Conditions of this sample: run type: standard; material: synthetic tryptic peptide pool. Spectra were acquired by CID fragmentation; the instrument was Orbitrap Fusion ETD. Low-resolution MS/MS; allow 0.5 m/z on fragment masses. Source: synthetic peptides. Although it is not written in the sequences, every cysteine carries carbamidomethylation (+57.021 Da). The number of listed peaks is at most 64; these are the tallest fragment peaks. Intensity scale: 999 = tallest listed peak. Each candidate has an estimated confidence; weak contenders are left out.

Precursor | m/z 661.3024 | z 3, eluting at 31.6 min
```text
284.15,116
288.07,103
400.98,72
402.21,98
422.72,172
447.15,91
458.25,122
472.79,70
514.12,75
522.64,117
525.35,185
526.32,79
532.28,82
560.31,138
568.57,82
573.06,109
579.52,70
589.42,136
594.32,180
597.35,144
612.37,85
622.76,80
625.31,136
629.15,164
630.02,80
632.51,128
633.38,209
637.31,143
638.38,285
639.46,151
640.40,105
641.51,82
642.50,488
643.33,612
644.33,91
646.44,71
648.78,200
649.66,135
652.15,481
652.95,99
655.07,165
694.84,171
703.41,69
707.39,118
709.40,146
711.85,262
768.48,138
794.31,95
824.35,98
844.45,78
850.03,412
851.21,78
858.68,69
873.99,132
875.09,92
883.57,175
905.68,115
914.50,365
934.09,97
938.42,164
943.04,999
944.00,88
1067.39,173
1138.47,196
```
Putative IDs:
1. PGEYIFHAENDDAQFTK (0.99)
Calculated mass: 1980.8854 Da
Precursor error: -0.0 ppm
Intensity explained: 46%
Bond coverage: 13 of 16
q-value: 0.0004
Order not shown by the fragments: A13-Q14, F15-K17
Interpreted peaks: 284.15 (b3), 422.72 (b7++), 447.15 (b4), 458.25 (b8++), 522.64 (b9++), 532.28 (a5), 560.31 (b5), 594.32 (y5), 637.31 (b11++), 638.38 (y11++), 694.84 (b12++), 707.39 (b6), 709.40 (y6), 711.85 (y12++), 768.48 (y13++), 794.31 (b14++), 824.35 (y7), 844.45 (b7), 850.03 (y14++), 914.50 (y15++), 938.42 (y8), 943.04 (y16++), 1067.39 (y9), 1138.47 (y10)